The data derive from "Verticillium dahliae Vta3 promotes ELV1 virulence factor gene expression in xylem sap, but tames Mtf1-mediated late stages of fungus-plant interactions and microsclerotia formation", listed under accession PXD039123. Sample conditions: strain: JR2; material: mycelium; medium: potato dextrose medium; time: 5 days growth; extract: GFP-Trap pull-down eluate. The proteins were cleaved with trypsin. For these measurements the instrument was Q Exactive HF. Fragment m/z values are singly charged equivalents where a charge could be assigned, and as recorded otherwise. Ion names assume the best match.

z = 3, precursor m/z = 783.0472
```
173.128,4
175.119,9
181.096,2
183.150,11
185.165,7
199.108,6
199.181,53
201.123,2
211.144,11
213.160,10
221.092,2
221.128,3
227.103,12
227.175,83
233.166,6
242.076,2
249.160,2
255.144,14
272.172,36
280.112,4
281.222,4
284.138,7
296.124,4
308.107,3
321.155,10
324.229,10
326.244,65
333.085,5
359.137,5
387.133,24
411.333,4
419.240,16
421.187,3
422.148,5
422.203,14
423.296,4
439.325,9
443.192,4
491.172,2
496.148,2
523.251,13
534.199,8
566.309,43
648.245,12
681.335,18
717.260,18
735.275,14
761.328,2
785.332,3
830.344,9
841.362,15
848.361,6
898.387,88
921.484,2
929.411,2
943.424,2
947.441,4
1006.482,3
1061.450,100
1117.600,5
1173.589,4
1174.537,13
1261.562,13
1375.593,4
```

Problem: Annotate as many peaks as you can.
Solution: 175.119 (y1), 272.172 (y2), 419.240 (y3), 566.309 (y4), 681.335 (y5), 841.362 (y6), 421.187 (y6 2+), 898.387 (y7), 1061.450 (y8), 1174.537 (y9), 1261.562 (y10), 227.175 (b2), 326.244 (b3), 439.325 (b4), 1173.589 (b10), 255.144 (y2-NH3), 199.181 (a2), 411.333 (a4), 173.128 (internal SL-CO), 183.150 (internal LP-CO), 185.165 (internal IV-CO), 199.108 (internal PE-CO), 201.123 (internal SL), 211.144 (internal LP), 213.160 (internal IV), 221.092 (internal YG), 227.103 (internal PE), 280.112 (internal C[+57.0215]F-CO), 308.107 (internal C[+57.0215]F), 333.085 (internal GC[+57.0215]D), 387.133 (internal PEC[+57.0215]), 422.148 (internal C[+57.0215]FN), 423.296 (internal IVLP), 496.148 (internal YGC[+57.0215]D), 534.199 (internal PEC[+57.0215]F), 648.245 (internal PEC[+57.0215]FN), 735.275 (internal PEC[+57.0215]FNS)

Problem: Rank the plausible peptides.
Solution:
1. IIVLPEC[+57.0215]FNSLYGC[+57.0215]DFFPR | 0.99

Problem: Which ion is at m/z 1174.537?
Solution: The ion at m/z 1174.537 is y9, corresponding to the last 9 residues (LYGCDFFPR), charge 1+.